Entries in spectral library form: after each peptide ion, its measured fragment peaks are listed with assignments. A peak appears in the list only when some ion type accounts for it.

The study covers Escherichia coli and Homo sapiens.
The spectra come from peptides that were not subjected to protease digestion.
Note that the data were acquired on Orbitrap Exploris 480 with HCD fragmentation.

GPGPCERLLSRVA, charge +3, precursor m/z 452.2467
600.830 : 100% y11 2+
572.319 : 28% y10 2+
127.087 : 26% a2
155.082 : 15% b2
433.240 : 11% y12 3+
446.244 : 10% parent-H2O 3+
523.793 : 8% y9 2+
173.129 : 6% internal LS-CO
381.882 : 5% y10 3+
212.103 : 4% b3
592.317 : 4% y11-NH3 2+
432.257 : 2% y4
201.123 : 2% internal LS
649.359 : 2% y12 2+
591.825 : 2% y11-H2O 2+
563.810 : 2% y10-NH3 2+
407.765 : 1% y7 2+
545.340 : 1% y5
How sure: 99%

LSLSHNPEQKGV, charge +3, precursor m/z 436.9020
173.128 : 100% a2
110.071 : 78% immonium H
598.306 : 56% y11 2+
201.123 : 54% b2
657.357 : 50% y6
498.247 : 26% y9 2+
771.398 : 24% y7
554.789 : 21% y10 2+
454.732 : 19% y8 2+
995.488 : 14% y9
452.226 : 13% internal LSHN
431.261 : 12% y4
339.142 : 12% internal SHN
413.253 : 11% y4-H2O
483.259 : 10% internal PEQK
338.183 : 10% internal LSH
329.183 : 9% y6 2+
587.309 : 9% b11-H2O 2+
355.163 : 9% internal PEQ
425.217 : 9% internal SLSH
414.237 : 8% y4-NH3
How sure: 99%

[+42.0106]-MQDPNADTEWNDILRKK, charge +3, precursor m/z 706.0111
850.444 : 100% y14 2+
129.103 : 45% y1-H2O
244.093 : 28% internal QD
146.064 : 24% a1
174.059 : 23% b1
907.958 : 22% y15 2+
963.477 : 17% y16-NH3 2+
841.935 : 15% y14-NH3 2+
801.918 : 14% y13 2+
212.104 : 14% internal PN
841.441 : 11% y14-H2O 2+
398.168 : 10% internal DPNA
1072.630 : 10% y8
567.299 : 10% y14 3+
657.477 : 9% y5
744.895 : 9% y12 2+
886.554 : 9% y7
1302.717 : 9% y10
302.117 : 8% b2
159.092 : 8% immonium W
651.863 : 8% y10 2+
216.098 : 8% internal QD-CO
709.376 : 7% y11 2+
899.447 : 7% y15-NH3 2+
283.141 : 6% internal PNA
793.412 : 6% y13-NH3 2+
1417.744 : 6% y11
544.393 : 5% y4
772.510 : 5% y6
431.310 : 5% y3
1201.673 : 5% y9
971.995 : 4% y16 2+
147.113 : 4% y1
962.991 : 4% y16-H2O 2+
1488.783 : 3% y12
How sure: 99%